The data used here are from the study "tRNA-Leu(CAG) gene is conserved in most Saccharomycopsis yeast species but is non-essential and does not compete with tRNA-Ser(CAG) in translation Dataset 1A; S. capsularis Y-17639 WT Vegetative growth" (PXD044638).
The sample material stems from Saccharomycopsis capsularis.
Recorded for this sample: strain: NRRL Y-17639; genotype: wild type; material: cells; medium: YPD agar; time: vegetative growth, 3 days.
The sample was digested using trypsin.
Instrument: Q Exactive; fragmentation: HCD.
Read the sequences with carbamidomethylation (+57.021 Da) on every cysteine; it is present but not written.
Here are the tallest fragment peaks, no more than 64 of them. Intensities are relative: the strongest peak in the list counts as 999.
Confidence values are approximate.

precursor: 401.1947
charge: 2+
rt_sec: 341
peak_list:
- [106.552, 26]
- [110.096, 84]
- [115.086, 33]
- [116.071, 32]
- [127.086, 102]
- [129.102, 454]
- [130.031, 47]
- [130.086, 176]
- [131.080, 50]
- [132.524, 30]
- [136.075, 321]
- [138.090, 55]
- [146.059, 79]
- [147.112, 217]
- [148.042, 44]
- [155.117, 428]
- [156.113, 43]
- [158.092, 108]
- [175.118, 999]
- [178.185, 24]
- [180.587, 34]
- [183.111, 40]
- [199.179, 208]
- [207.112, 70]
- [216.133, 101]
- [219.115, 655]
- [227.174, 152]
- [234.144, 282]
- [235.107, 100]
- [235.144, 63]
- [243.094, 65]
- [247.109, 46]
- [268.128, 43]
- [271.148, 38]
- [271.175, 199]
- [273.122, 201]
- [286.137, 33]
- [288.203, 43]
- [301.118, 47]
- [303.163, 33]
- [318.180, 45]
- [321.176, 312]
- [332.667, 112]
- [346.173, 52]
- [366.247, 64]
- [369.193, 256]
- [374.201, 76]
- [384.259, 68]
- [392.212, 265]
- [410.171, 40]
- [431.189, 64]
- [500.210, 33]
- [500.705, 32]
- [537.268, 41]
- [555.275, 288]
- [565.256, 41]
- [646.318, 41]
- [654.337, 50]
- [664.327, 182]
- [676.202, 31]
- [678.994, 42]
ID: M(ox)VYASSK, probability 99%
PTMs: oxidation on M1
Chemical formula: C34H56N8O12S
Explained intensity: 47%
Cleavages seen: 6 of 6
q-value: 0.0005
Protein: Cofilin (DASC09_048600, A0AAV5QTG9)
Residues: 99-105
Observed mass: 800.375 Da
Residues whose order the peaks leave open: none
Identified fragments: y1-H2O (129.102); y1-NH3 (130.086); Y immonium (136.075); y1 (147.112); b2-CH4SO (183.111); y2-H2O (216.133); a2 (219.115); y2 (234.144); b2 (247.109); y3-H2O (303.163); y3 (321.176); b3-CH4SO (346.173); parent-CH4SO²⁺ (369.193); y4-H2O (374.201); y4 (392.212); b3 (410.171); y5-H2O (537.268); y5 (555.275); y6 (654.337)